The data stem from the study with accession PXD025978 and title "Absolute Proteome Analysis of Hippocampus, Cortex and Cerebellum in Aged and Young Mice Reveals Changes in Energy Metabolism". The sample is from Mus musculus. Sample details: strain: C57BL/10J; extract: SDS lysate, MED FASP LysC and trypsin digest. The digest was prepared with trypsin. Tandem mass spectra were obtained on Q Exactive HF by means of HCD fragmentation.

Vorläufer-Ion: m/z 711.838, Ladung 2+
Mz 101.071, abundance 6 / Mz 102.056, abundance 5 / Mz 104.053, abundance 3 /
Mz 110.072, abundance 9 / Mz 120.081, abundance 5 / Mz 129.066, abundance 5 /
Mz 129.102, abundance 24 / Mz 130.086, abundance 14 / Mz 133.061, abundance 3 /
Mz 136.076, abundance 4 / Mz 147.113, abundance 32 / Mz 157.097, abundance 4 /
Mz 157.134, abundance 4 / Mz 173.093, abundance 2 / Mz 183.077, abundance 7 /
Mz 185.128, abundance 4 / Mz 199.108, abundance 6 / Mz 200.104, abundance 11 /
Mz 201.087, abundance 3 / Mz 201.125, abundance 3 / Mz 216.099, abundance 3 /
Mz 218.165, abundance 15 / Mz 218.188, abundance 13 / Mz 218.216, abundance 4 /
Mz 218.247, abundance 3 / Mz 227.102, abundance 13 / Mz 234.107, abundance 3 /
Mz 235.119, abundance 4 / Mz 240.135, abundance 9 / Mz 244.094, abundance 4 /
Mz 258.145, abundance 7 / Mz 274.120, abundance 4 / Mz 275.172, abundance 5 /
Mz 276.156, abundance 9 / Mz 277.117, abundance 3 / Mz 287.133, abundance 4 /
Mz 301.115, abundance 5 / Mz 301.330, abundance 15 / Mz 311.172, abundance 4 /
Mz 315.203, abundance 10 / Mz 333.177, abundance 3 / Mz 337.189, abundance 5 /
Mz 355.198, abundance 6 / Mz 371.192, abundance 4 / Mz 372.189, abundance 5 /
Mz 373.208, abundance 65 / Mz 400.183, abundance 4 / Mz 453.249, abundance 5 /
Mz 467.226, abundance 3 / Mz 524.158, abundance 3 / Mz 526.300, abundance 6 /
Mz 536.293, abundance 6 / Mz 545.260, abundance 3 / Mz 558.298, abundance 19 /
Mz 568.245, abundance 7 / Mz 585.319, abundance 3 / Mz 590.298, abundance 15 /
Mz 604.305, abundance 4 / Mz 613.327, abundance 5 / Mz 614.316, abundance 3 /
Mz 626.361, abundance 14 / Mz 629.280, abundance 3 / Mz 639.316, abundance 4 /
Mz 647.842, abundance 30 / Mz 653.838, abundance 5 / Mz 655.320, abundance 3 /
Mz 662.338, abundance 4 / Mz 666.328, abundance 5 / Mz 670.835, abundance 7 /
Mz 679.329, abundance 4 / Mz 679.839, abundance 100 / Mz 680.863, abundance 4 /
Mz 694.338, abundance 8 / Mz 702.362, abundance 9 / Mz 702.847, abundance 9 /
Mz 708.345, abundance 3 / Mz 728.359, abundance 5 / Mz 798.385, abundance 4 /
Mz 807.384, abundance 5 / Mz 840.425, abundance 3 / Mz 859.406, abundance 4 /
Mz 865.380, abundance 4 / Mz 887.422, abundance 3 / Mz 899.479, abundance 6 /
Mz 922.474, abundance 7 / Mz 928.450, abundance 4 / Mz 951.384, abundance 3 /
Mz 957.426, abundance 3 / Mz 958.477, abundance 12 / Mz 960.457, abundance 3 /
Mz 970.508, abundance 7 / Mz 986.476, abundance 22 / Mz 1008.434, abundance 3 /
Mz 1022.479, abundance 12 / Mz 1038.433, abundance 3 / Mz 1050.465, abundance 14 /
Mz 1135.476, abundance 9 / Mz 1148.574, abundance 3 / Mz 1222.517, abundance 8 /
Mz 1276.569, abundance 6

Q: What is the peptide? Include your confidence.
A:
1) GADGVM[+15.9949]RTM[+15.9949]VPEK, 99%

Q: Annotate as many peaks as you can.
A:
y1 147.113
y2 276.156
y3 373.208
y10++ 590.298
b2 129.066
b3 244.094
b4 301.115
b5 400.183
b10 1050.465
b12 1276.569
y1-H2O 129.102
y1-NH3 130.086
y2-H2O 258.145
y3-H2O 355.198
y10-CH4SO++ 558.298
b10-CH4SO 986.476
a2 101.071
a3 216.099
a5 372.189
a10 1022.479
prec-CH4SO++ 679.839
imm E 102.056
imm M 104.053

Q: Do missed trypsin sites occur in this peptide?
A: 1, namely after R7.

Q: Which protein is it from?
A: Clathrin coat assembly protein AP180 (Snap91, Q61548), residues 151 to 163.

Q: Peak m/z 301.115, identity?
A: mz=301.115; ion=b4; description=the first 4 residues (GADG), charge 1+

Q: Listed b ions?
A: b2, b3, b4, b5, b10 and b12.